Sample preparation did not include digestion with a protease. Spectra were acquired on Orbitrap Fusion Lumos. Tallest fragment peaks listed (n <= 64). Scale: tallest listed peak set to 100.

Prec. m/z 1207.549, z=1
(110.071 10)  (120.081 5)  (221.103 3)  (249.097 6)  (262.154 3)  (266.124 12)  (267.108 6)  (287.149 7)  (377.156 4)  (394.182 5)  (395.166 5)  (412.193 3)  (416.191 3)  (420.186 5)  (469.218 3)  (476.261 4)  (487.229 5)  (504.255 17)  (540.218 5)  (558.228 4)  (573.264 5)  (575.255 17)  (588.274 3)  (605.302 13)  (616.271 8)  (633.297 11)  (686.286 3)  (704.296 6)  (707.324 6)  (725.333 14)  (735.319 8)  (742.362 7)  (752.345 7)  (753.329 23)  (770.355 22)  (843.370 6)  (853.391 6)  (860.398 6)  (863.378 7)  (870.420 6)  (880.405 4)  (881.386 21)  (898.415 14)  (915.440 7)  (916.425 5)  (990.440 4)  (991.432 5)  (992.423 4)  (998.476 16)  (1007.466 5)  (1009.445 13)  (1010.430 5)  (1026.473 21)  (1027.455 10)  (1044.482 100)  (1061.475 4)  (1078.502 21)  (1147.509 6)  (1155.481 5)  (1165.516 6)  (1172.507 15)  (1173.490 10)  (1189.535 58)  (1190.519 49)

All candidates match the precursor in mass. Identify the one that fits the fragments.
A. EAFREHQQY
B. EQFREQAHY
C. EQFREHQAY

Answer: A
b and y ion matches: 10 for A, 2 for B and 2 for C.

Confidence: 99%
Peak identities: 110.071 (immonium H) | 120.081 (immonium F) | 249.097 (EH-H2O internal) | 266.124 (HQ internal) | 267.108 (EH internal) | 377.156 (EHQ-H2O internal) | 394.182 (HQQ internal) | 395.166 (EHQ internal) | 420.186 (y3-H2O+) | 476.261 (a4+) | 487.229 (b4-NH3+) | 504.255 (b4+) | 558.228 (y4-NH3+) | 575.255 (y4+) | 605.302 (a5+) | 616.271 (b5-NH3+) | 633.297 (b5+) | 686.286 (y5-H2O+) | 704.296 (y5+) | 742.362 (a6+) | 752.345 (b6-H2O+) | 753.329 (b6-NH3+) | 770.355 (b6+) | 843.370 (y6-NH3+) | 860.398 (y6+) | 870.420 (a7+) | 880.405 (b7-H2O+) | 881.386 (b7-NH3+) | 898.415 (b7+) | 990.440 (y7-NH3+) | 998.476 (a8+) | 1007.466 (y7+) | 1009.445 (b8-NH3+) | 1026.473 (b8+) | 1061.475 (y8-NH3+) | 1078.502 (y8+) | 1189.535 (prec-H2O+) | 1190.519 (prec-NH3+)